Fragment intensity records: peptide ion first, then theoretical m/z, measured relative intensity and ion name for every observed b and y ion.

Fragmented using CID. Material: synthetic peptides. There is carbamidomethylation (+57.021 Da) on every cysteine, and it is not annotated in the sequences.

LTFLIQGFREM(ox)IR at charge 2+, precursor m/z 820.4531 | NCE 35
288.203 -> I=23 y2
362.207 -> I=52 b3
434.229 -> I=5 y6++
435.238 -> I=35 y3
462.740 -> I=22 y7++
475.292 -> I=93 b4
564.281 -> I=34 y4
583.311 -> I=17 y9++
588.376 -> I=61 b5
603.338 -> I=32 b10++
676.855 -> I=52 b11++
716.434 -> I=40 b6
720.382 -> I=15 y5
733.397 -> I=14 b12++
763.911 -> I=20 y12++
773.456 -> I=85 b7
867.451 -> I=15 y6
920.524 -> I=12 b8
924.472 -> I=24 y7
1052.531 -> I=5 y8
1076.625 -> I=51 b9
1165.615 -> I=4 y9
1205.668 -> I=100 b10
1352.703 -> I=14 b11
1465.787 -> I=83 b12

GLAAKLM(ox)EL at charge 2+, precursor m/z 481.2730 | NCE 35
171.113 -> I=28 b2
221.145 -> I=1 b5++
242.150 -> I=21 b3
261.145 -> I=12 y2
313.187 -> I=16 b4
325.183 -> I=1 y5++
351.204 -> I=2 b7++
360.702 -> I=1 y6++
396.220 -> I=37 y7++
408.180 -> I=7 y3
415.726 -> I=42 b8++
441.282 -> I=7 b5
521.264 -> I=12 y4
554.366 -> I=6 b6
649.359 -> I=25 y5
701.401 -> I=37 b7
720.396 -> I=41 y6
791.433 -> I=100 y7
830.444 -> I=30 b8

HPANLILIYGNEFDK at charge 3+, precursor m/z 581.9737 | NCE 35
205.108 -> I=1 y3++
235.119 -> I=1 b2
262.140 -> I=3 y2
267.145 -> I=1 b5++
269.629 -> I=1 y4++
306.156 -> I=1 b3
323.687 -> I=9 b6++
326.650 -> I=1 y5++
355.161 -> I=1 y6++
380.229 -> I=27 b7++
409.208 -> I=5 y3
420.199 -> I=1 b4
436.693 -> I=100 y7++
436.771 -> I=100 b8++
493.235 -> I=10 y8++
518.303 -> I=58 b9++
533.283 -> I=7 b5
538.251 -> I=2 y4
549.777 -> I=20 y9++
606.319 -> I=1 y10++
646.367 -> I=25 b6
652.294 -> I=16 y5
662.861 -> I=1 y11++
709.315 -> I=69 y6
741.891 -> I=6 b13++
755.401 -> I=1 y13++
759.451 -> I=36 b7
799.404 -> I=44 b14++
872.378 -> I=82 y7
872.535 -> I=82 b8
985.463 -> I=11 y8
1035.599 -> I=1 b9
1092.620 -> I=1 b10
1098.547 -> I=6 y9

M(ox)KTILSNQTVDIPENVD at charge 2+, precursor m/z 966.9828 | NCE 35
276.138 -> I=1 b2
347.156 -> I=1 y3
377.185 -> I=1 b3
476.199 -> I=1 y4
490.269 -> I=2 b4
517.271 -> I=1 b9++
573.251 -> I=84 y5
603.353 -> I=5 b5
624.319 -> I=1 b11++
680.861 -> I=1 b12++
686.336 -> I=12 y6
690.385 -> I=2 b6
729.387 -> I=1 b13++
793.908 -> I=2 b14++
801.362 -> I=7 y7
804.428 -> I=2 b7
850.930 -> I=4 b15++
893.465 -> I=2 y16++
900.431 -> I=38 y8
900.464 -> I=38 b16++
932.487 -> I=7 b8
1001.479 -> I=2 y9
1033.535 -> I=4 b9
1129.537 -> I=1 y10
1132.603 -> I=21 b10
1243.580 -> I=2 y11
1247.630 -> I=11 b11
1330.612 -> I=6 y12
1360.714 -> I=100 b12
1443.696 -> I=3 y13
1457.767 -> I=1 b13
1556.780 -> I=1 y14
1586.809 -> I=2 b14
1657.828 -> I=1 y15
1700.852 -> I=1 b15
1799.921 -> I=1 b16

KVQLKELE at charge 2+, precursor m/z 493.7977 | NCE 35
148.060 -> I=35 y1
228.171 -> I=19 b2
235.160 -> I=1 b4++
261.145 -> I=36 y2
299.208 -> I=3 b5++
316.187 -> I=1 y5++
356.229 -> I=19 b3
363.729 -> I=13 b6++
380.216 -> I=6 y6++
390.187 -> I=6 y3
420.271 -> I=86 b7++
429.750 -> I=12 y7++
469.313 -> I=47 b4
518.282 -> I=37 y4
597.408 -> I=50 b5
631.366 -> I=52 y5
726.451 -> I=36 b6
759.425 -> I=69 y6
839.535 -> I=61 b7
858.493 -> I=100 y7

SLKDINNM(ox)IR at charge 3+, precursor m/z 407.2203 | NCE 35
175.119 -> I=9 y1
201.123 -> I=17 b2
218.123 -> I=1 y3++
275.144 -> I=8 y4++
279.168 -> I=1 b5++
288.203 -> I=19 y2
329.218 -> I=1 b3
332.166 -> I=5 y5++
336.190 -> I=12 b6++
388.708 -> I=3 y6++
393.211 -> I=5 b7++
435.238 -> I=11 y3
444.245 -> I=3 b4
446.221 -> I=1 y7++
466.729 -> I=10 b8++
510.269 -> I=100 y8++
523.271 -> I=4 b9++
549.281 -> I=15 y4
557.329 -> I=5 b5
566.811 -> I=2 y9++
663.324 -> I=1 y5
671.372 -> I=4 b6
776.408 -> I=1 y6
785.415 -> I=1 b7
891.435 -> I=1 y7
932.451 -> I=1 b8